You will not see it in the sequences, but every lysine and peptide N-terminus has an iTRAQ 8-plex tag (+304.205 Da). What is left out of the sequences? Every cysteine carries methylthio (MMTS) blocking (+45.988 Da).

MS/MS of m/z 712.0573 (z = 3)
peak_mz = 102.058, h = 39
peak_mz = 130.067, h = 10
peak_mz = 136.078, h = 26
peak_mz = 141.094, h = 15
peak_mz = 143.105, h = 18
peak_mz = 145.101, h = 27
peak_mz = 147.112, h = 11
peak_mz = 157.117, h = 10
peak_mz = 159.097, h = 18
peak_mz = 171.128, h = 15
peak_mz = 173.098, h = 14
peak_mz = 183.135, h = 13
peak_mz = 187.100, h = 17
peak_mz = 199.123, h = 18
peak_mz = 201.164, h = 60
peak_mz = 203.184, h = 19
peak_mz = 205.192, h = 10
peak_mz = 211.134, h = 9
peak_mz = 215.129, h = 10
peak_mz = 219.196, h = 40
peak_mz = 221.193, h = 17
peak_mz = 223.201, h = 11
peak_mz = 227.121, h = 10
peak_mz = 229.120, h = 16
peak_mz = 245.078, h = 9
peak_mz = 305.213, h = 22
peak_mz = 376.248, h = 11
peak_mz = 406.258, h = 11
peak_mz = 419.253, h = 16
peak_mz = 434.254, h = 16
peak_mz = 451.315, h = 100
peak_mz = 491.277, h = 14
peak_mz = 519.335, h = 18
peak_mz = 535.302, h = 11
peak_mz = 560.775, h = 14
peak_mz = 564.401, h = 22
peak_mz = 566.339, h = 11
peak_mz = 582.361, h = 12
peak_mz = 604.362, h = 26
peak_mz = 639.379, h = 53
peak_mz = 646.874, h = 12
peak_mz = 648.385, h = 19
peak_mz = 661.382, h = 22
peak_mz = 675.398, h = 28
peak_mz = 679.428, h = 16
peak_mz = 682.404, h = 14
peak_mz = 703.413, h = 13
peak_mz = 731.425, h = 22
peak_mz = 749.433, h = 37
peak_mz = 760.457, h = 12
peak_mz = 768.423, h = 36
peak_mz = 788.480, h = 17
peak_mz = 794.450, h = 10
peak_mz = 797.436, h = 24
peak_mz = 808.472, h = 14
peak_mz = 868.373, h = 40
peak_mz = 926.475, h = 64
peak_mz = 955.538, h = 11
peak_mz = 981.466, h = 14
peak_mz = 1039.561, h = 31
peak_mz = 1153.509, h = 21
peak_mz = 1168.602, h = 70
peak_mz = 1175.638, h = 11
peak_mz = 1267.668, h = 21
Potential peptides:
#1 TLYN[+0.9840]ELEVVEGMK (99%)
Monoisotopic mass: 2133.1489 Da
Precursor mass error: +0.6 ppm
Matched intensity: 37%
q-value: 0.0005
Annotated peaks:
ion	m/z
immonium Y	136.078
cleaved tag	305.213
b1	406.258
y5++	434.254
y1	451.315
b2	519.335
y2	582.361
y3	639.379
b3	682.404
y4	768.423
b4	797.436
b5	926.475
b6	1039.561
b7	1168.602
b8	1267.668

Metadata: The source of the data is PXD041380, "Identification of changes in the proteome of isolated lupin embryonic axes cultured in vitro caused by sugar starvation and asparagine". The study's record names Lupinus albus and Lupinus mutabilis. Sample conditions: material: embryonic axes; time: 96 h in vitro culture; medium: Heller medium. Digestion protease: trypsin. Tandem mass spectra were obtained on Q Exactive.